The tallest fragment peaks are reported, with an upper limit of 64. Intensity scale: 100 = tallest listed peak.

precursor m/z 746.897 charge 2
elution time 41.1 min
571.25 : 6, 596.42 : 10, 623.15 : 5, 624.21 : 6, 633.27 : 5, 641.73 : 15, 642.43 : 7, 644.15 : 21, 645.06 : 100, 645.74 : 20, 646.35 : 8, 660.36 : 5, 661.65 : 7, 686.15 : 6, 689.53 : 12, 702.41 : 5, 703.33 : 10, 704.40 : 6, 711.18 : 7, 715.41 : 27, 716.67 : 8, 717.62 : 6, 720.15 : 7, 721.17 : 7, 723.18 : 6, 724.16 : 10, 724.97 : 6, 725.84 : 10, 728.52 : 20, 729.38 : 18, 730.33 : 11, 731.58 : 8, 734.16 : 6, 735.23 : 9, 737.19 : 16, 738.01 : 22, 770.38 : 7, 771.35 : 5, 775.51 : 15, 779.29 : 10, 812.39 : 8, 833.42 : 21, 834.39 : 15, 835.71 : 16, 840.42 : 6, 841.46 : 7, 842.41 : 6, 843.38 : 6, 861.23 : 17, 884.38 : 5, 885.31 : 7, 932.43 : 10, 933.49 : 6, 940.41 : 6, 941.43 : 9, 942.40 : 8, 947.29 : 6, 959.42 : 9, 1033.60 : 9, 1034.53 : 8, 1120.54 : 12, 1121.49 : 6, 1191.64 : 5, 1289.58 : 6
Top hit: DSVASTVSGVVDKTK
Conf.: 99%
Other possibilities: none in contention
Elemental formula: C62H109N17O25 | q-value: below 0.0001 | Source protein: Perilipin-2 (Plin2, P43883) | Protein's organism: Mus musculus | Order not shown by the fragments: D1-S2, S8-K15
Identified fragments: 596.42 (y12++); 645.74 (y13++); 660.36 (b7); 689.53 (y6 or y14++); 738.01 (parent-H2O++); 833.42 (y8); 885.31 (b10-H2O); 932.43 (y9); 933.49 (y9 isotope); 1033.60 (y10); 1120.54 (y11); 1121.49 (y11 isotope); 1191.64 (y12)

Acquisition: This one is from Mus musculus. Proteomic LC-MS/MS on an Orbitrap Fusion with CID fragmentation. The sample: material: pulmonary artery smooth muscle cells; genotype: BMPR2 mutant, PERK conditional knockout; treatment: hypoxia. Digestion protease: trypsin. Source instrument: Orbitrap Fusion ETD. Expect fragment mass errors of up to 0.5 m/z.